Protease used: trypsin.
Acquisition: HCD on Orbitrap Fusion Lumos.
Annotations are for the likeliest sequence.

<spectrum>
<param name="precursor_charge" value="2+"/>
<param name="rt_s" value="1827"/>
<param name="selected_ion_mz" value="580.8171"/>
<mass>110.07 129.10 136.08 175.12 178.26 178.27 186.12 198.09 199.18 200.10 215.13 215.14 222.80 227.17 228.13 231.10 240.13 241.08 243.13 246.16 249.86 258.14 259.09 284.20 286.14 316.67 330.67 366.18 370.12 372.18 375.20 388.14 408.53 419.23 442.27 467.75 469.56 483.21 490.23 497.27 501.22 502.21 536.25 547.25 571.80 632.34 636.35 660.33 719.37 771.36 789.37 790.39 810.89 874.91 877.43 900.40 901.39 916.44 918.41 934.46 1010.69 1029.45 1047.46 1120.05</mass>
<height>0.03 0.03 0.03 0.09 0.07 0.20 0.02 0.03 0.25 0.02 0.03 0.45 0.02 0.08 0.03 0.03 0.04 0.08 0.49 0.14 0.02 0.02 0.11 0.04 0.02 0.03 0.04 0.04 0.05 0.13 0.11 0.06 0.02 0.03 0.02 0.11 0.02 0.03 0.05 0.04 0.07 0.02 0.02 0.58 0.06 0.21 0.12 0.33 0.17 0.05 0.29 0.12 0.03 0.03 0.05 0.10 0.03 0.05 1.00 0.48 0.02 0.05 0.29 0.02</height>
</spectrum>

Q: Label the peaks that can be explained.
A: 175.12 y(1) +R, 632.34 y(6), 316.67 y(6)++, 719.37 y(7) +S, 790.39 y(8) +A, 877.43 y(9) +S, 934.46 y(10) +G, 227.17 b(2) +LL, 284.20 b(3) +G, 442.27 b(5) +SA, 916.44 y(10)-H2O, 199.18 a(2), 571.80 parent-H2O++, 240.13 internal LGS-H2O, 258.14 internal LGS

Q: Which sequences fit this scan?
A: LLGSASPSSSVR
Probability: 99%
Other possibilities: none
Another precursor seems to contribute: IEEELGDEAR, charge 2, m/z 580.77; its peaks: 243.13 b(2), 246.16 y(2), 372.18 b(3), 375.20 y(3), 490.23 y(4), 501.22 b(4), 547.25 y(5), 660.33 y(6), 789.37 y(7), 918.41 y(8), 1047.46 y(9)